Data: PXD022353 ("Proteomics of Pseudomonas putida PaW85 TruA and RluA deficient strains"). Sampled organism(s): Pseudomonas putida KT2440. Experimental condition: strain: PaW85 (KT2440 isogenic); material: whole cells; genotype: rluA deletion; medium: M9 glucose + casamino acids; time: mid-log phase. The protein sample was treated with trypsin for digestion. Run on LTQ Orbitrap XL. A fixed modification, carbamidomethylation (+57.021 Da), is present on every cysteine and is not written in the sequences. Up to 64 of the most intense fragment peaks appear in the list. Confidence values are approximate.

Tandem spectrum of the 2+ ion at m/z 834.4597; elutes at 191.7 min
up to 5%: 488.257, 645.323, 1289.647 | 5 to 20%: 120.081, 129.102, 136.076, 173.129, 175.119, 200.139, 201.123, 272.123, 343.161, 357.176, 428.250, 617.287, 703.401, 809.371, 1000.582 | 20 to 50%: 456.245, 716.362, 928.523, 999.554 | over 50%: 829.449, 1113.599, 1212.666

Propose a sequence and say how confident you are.
VGDALVNAVIVEAQNR
Estimated probability: 0.99

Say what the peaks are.
129.102: a2; 175.119: y1; 272.123: b3; 343.161: b4; 357.176: int(GDAL); 428.250: a5; 456.245: b5; 488.257: y4; 716.362: y6; 829.449: y7; 928.523: y8; 999.554: y9; 1113.599: y10; 1212.666: y11